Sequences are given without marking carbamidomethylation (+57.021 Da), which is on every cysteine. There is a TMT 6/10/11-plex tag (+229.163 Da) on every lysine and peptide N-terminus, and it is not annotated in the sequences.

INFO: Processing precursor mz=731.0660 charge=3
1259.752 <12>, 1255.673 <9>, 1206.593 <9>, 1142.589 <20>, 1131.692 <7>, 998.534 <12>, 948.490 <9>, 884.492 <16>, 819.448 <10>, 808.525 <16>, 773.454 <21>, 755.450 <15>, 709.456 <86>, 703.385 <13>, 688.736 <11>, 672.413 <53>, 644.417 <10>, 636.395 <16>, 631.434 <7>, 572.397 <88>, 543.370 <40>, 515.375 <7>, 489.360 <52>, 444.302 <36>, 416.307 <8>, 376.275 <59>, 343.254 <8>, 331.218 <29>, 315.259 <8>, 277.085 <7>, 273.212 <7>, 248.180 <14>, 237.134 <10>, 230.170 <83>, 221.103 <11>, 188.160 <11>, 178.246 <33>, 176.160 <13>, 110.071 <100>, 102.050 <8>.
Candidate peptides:
  TIVEM[Oxidation]ENSGLVHM[Oxidation]LK	high
Molecular formula: C89[13C]8H165N21[15N]2O29S2
Calculated monoisotopic mass: 2190.1794 Da
Share of listed intensity explained: 84%
Cleavages seen: 11 of 14
Protein match: Cullin-3 (CUL3, Q13618)
Taxon: Homo sapiens
Residues whose order the peaks leave open: N7-G9, L10-V11
Annotated peaks:
376.275,y(1)
489.360,y(2)
636.395,y(3)
773.454,y(4)
331.218,b(1)
444.302,b(2)
543.370,b(3)
672.413,b(4)
819.448,b(5)
948.490,b(6)
1206.593,b(9)
572.397,y(3)-64
709.456,y(4)-64
808.525,y(5)-64
755.450,b(5)-64
884.492,b(6)-64
998.534,b(7)-64
1142.589,b(9)-64
1255.673,b(10)-64
416.307,a(2)
515.375,a(3)
644.417,a(4)
237.134,int VH
277.085,int EM[Oxidation]
110.071,H immonium
230.170,tag ion

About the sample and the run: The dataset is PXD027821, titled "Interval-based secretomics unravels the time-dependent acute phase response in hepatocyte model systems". The sample is from Homo sapiens. Conditions of this sample: material: secretome (cell culture supernatant). Proteins were cut into peptides with trypsin. What were the spectra measured on? Q Exactive.